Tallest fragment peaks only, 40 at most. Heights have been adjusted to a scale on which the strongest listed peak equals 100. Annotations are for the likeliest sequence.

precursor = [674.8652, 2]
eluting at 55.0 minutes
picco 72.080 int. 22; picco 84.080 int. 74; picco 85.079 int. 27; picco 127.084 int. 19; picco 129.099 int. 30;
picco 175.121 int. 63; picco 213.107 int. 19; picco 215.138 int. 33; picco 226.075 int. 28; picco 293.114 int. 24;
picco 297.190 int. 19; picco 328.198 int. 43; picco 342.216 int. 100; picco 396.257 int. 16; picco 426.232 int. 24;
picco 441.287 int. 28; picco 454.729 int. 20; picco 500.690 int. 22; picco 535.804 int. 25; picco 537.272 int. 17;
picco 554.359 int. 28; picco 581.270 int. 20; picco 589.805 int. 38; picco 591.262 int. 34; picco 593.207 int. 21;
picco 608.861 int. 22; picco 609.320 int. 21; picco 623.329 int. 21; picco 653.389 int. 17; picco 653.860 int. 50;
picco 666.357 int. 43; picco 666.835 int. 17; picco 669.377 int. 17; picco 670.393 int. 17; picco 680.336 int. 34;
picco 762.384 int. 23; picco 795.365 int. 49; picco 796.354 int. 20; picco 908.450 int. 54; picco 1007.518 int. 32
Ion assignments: 72.080 -> imm(V) | 175.121 -> y1 | 293.114 -> internal YE | 328.198 -> internal GK[Carbamyl]V | 342.216 -> b3 | 441.287 -> b4 | 454.729 -> y7^2 | 554.359 -> b5 | 581.270 -> y4 | 589.805 -> y9^2 | 609.320 -> y10-H2O^2 | 666.357 -> precursor-NH3^2 | 680.336 -> y5 | 795.365 -> y6 | 908.450 -> y7 | 1007.518 -> y8
First choice: LGK[Carbamyl]VLDVYENR - 85% or [Carbamyl]-LGKVLDVYENR - 5%
The doubt is over which residue is modified.
Modified residues: carbamylation on K3
Molecular formula: C59H97N17O19
Calculated monoisotopic mass: 1347.7147 Da
Precursor mass error: +0.9 ppm
Matched intensity: 50%
Protein: glutathione transferase (L484_009076, W9QLQ7)
Neutral mass: 1347.716 Da
Order not fixed by the main ion series: L1-G2, Y8-N10

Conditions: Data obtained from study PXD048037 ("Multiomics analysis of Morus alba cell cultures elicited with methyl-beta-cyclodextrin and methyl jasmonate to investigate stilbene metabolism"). The analysed material came from Morus alba. Recorded for this sample: material: suspension culture cells; extract: total protein, phenol extraction, tryptic digest. The proteins had been digested by trypsin. The mass spectrometer used was 6550 iFunnel Q-TOF LC/MS, with CID as the fragmentation method.